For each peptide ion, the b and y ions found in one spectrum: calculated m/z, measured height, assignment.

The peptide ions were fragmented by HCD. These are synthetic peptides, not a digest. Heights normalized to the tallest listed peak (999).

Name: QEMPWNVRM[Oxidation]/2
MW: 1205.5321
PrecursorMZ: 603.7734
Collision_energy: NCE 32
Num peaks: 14
166.053 999 y1
258.108 400 b2
322.154 100 y2
389.149 150 b3
409.703 480 y6++
421.223 70 y3
475.223 60 y7++
521.250 60 b8++
535.266 260 y4
721.345 270 y5
818.398 819 y6
949.438 210 y7
1041.493 50 b8
1078.481 30 y8

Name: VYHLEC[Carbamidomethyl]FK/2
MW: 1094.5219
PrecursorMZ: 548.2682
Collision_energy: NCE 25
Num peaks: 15
147.113 30 y1
263.139 50 b2
294.181 20 y2
400.198 170 b3
417.202 999 y6++
454.212 40 y3
498.734 280 y7++
513.282 30 b4
583.254 100 y4
642.325 20 b5
696.339 200 y5
802.355 20 b6
833.397 200 y6
949.424 10 b7
996.461 20 y7

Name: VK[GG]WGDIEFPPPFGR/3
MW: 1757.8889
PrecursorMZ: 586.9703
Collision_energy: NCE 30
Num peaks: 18
175.119 20 y1
238.634 30 y4++
287.161 290 y5++
335.687 949 y6++
342.214 40 b2
407.216 10 b6++
409.221 40 y7++
471.738 40 b7++
476.262 210 y4
528.293 40 b3
573.314 699 y5
670.367 999 y6
700.341 140 b5
813.425 160 b6
817.436 190 y7
942.468 430 b7
946.478 40 y8
1089.536 150 b8

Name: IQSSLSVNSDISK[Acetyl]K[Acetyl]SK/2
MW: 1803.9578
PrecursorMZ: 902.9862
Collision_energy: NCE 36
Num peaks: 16
147.113 40 y1
234.145 180 y2
242.150 999 b2
329.182 250 b3
404.250 689 y3
416.214 60 b4
574.356 430 y4
661.388 909 y5
774.472 430 y6
889.499 270 y7
976.531 380 y8
1090.574 559 y9
1189.642 240 y10
1276.674 450 y11
1389.758 110 y12
1563.822 130 y14